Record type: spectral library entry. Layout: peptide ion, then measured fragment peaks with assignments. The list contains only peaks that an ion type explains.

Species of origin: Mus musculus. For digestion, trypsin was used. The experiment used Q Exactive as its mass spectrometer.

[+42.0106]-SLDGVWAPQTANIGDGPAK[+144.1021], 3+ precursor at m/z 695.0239
145.11 11 whole tag
159.09 15 immonium W
225.12 36 b2-H2O
226.12 38 int(PQ)
229.12 27 int(LD)
243.13 10 b2
286.14 33 int(LDG)
291.21 48 y1
309.15 13 int(PQT-H2O)
327.17 14 int(PQT)
358.16 40 b3
362.25 12 y2
398.20 10 int(APQT)
415.18 54 b4
459.30 27 y3
512.24 11 int(PQTAN)
514.25 8 b5
516.33 100 y4
625.33 8 int(PQTANI)
631.35 14 y5
656.85 8 y12++
670.37 8 y6-H2O
688.38 55 y6
700.33 8 b6
801.46 20 y7
915.50 16 y8
986.54 10 y9
1087.59 13 y10
Chance of being right: 0.99

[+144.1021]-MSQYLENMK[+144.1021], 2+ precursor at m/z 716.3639
136.08 17 immonium Y
145.11 67 whole tag
216.10 18 int(SQ)
243.13 6 int(LE)
248.15 21 a1
276.15 30 b1
291.21 100 y1
357.18 8 int(LEN)
363.18 15 b2
379.16 15 int(SQY)
422.26 61 y2
463.25 26 a3
473.23 17 b3-H2O
491.24 68 b3
519.27 14 y3-NH3
536.30 62 y3
626.31 35 a4
647.33 18 y4-H2O
648.32 9 y4-NH3
654.30 49 b4
665.34 45 y4
767.39 16 b5
778.42 37 y5
896.43 12 b6
941.49 26 y6
1010.47 9 b7
1052.52 9 y7-NH3
1139.56 6 y8-NH3
1156.58 19 y8
Chance of being right: 0.99